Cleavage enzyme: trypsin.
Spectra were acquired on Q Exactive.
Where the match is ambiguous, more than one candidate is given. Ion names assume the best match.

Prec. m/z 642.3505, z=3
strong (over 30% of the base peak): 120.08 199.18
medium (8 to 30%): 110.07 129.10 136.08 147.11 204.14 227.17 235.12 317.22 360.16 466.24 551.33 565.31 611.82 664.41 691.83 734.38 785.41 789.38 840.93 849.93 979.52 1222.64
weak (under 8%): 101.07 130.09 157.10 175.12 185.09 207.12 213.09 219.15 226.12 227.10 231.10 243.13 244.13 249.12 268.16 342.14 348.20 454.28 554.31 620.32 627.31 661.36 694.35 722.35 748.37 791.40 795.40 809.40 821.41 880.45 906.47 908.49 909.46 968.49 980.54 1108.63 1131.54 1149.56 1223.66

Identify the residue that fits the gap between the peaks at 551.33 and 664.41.
Spacing 113.08 -> leucine or isoleucine (L/I), residue mass 113.08.

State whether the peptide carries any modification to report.
Modifications to report: none.

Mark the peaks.
* 110.07 = immonium H
* 120.08 = immonium F
* 129.10 = y1-H2O
* 130.09 = y1-NH3
* 147.11 = y1
* 199.18 = a2
* 204.14 = y2
* 207.12 = internal PH-CO
* 213.09 = internal ET-H2O
* 227.17 = b2
* 231.10 = internal ET
* 235.12 = internal PH
* 243.13 = internal IE
* 244.13 = internal DK
* 249.12 = internal TF
* 317.22 = y3
* 348.20 = internal LPH
* 454.28 = y4
* 551.33 = y5
* 554.31 = y10^2+
* 611.82 = y11^2+
* 661.36 = y12^2+
* 664.41 = y6
* 785.41 = y14^2+
* 840.93 = y15-H2O^2+
* 849.93 = y15^2+
* 906.47 = y16^2+
* 908.49 = y8
* 979.52 = y9
* 1222.64 = y11

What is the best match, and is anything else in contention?
LIETFVDKAEDLPHIGK (prob. 99%)

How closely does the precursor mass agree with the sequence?
Calculated m/z 642.3508 implies an error of -0.5 ppm.

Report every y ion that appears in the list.
y1, y2, y3, y4, y5, y6, y8, y9, y10, y11, y12, y14, y15 and y16.